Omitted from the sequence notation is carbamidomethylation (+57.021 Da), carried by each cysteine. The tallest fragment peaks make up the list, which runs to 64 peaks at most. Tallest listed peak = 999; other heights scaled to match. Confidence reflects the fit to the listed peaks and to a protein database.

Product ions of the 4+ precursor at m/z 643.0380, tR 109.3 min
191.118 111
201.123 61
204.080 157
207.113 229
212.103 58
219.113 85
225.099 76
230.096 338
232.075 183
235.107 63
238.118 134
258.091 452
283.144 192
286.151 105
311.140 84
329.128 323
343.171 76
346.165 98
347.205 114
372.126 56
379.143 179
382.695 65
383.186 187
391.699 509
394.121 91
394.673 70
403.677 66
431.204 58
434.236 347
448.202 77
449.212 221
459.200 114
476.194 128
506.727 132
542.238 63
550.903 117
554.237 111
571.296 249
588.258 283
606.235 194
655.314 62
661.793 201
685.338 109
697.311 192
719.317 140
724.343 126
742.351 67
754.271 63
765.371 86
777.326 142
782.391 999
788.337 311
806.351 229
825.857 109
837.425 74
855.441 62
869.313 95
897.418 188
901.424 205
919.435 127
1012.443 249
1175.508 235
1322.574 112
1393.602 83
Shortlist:
- SFSHM(+15.99)LSLPCAFYDDPNHSATR, probability 99%
Modified residues: oxidation on M5 | Elemental formula: C111H161N31O36S2 | Calculated mass: 2568.1162 Da | Precursor error: +2.6 ppm | Intensity explained: 91% | Backbone bonds with an ion: 17 of 21 | Precursor neutral mass: 2568.123 Da | Order taken from the database: S1-F2, S3-H4, A20-R22
Interpreted peaks:
347.205,y3
434.236,y4
571.296,y5
286.151,y5 2+
685.338,y6
343.171,y6 2+
782.391,y7
391.699,y7 2+
897.418,y8
449.212,y8 2+
1012.443,y9
506.727,y9 2+
1175.508,y10
588.258,y10 2+
1322.574,y11
661.793,y11 2+
1393.602,y12
697.311,y12 2+
777.326,y13 2+
825.857,y14 2+
550.903,y14 3+
235.107,b2
459.200,b4
606.235,b5
719.317,b6
806.351,b7
403.677,b7 2+
919.435,b8
765.371,y7-NH3
382.695,y7-H2O 2+
383.186,y7-NH3 2+
542.238,b5-CH4SO
742.351,b7-CH4SO
788.337,b7-H2O
394.673,b7-H2O 2+
855.441,b8-CH4SO
901.424,b8-H2O
207.113,a2
431.204,a4
191.118,internal AF-CO
201.123,internal LS
204.080,internal CA-CO
212.103,internal PN
219.113,internal AF
225.099,internal SH
230.096,internal PC-CO
232.075,internal CA
258.091,internal PC
283.144,internal FY-CO
311.140,internal FY
329.128,internal PCA
379.143,internal CAF
476.194,internal PCAF

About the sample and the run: The study's record names Caenorhabditis elegans and Homo sapiens. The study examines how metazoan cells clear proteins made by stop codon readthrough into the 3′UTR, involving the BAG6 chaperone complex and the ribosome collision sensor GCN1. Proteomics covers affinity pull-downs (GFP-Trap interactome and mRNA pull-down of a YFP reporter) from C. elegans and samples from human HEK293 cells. For digestion, trypsin was used. Which instrument and fragmentation? Q Exactive HF and HCD.